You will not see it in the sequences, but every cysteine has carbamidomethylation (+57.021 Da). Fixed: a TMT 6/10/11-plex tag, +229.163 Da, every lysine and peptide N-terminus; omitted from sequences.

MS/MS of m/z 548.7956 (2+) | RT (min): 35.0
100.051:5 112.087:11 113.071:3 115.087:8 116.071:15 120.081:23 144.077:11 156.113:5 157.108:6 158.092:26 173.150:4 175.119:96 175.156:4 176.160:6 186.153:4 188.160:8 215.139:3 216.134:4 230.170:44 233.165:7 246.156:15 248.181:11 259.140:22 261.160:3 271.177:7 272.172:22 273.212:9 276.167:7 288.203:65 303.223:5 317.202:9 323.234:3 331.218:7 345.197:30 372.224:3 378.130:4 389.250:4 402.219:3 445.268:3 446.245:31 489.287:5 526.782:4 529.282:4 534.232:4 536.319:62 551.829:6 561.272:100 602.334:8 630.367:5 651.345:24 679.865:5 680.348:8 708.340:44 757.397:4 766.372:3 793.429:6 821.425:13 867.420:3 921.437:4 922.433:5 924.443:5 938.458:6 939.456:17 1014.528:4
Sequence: TDDFITR - 0.99
Chemical formula: C45[13C]4H78N11[15N]O16
Calculated mass: 1095.5763 Da
Intensity explained: 62%
Bond coverage: 6 of 6
Protein: Zinc finger TRAF-type-containing protein 1 (Zftraf1, P0DW87)
Organism: Mus musculus
Assignments: Imm-R-NH3 (112.087); Imm-F (120.081); y1-H2O (157.108); y1-NH3 (158.092); y1 (175.119); internal-IT (215.139); tag ion (230.170); internal-FI-CO (233.165); y2-NH3 (259.140); internal-FI (261.160); y2 (276.167); a1 (303.223); b1 (331.218); y3-NH3 (372.224); internal-DDF (378.130); y3 (389.250); b2 (446.245); y4 (536.319); b3 (561.272); y5 (651.345); a4 (680.348); b4 (708.340); y6 (766.372); a5 (793.429); b5 (821.425)

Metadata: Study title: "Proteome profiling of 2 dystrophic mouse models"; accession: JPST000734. The sample is from Mus musculus. Sample conditions: strain: C57BL/6 background; material: tibialis anterior muscle; health: mixed: healthy and Duchenne muscular dystrophy models; time: 16 weeks of age; multiplexed genotypes: wild type, mdx, mdx52 (3 mice each); fraction: IEF fraction 21. Cleaved with trypsin. Run on Q Exactive, fragmented with HCD.